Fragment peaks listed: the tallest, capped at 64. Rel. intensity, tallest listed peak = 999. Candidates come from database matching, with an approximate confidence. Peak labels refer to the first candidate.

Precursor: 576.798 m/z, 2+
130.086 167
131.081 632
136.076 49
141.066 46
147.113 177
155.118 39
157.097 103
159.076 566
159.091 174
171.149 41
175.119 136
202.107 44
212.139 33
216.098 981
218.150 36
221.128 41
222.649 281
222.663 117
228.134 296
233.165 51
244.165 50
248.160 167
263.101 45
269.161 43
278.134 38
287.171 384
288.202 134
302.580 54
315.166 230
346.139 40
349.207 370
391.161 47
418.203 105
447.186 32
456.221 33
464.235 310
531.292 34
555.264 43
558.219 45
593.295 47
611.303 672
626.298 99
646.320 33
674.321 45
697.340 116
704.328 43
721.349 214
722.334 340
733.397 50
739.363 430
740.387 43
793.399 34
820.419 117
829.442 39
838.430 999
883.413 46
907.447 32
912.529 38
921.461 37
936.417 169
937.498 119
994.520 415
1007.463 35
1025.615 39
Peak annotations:
m/z 147.113: y1
m/z 248.160: y2
m/z 349.207: y3
m/z 464.235: y4
m/z 611.303: y5
m/z 739.363: y6
m/z 838.430: y7
m/z 937.498: y8
m/z 994.520: y9
m/z 159.076: b2
m/z 216.098: b3
m/z 315.166: b4
m/z 130.086: y1-NH3
m/z 593.295: y5-H2O
m/z 721.349: y6-H2O
m/z 722.334: y6-NH3
m/z 820.419: y7-H2O
m/z 141.066: b2-H2O
m/z 131.081: a2
m/z 287.171: a4
m/z 157.097: internal GV
m/z 228.134: internal VQ
m/z 263.101: internal FD
m/z 391.161: internal QFD
Rank 1: SAGVVQFDTTK (99%)
Modifications: none; Elemental formula: C50H81N13O18; Calculated mass: 1151.5823 Da; Share of listed intensity explained: 75%; Cleavages seen: 9 of 10; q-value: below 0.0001; Neutral mass: 1151.581 Da; Order not fixed by the main ion series: S1-A2

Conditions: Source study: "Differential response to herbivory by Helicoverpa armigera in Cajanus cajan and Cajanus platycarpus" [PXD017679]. The sample was prepared from Cajanus cajan. Sample details: material: leaf. Enzymatic digestion was performed using trypsin. MS instrument: Q Exactive HF.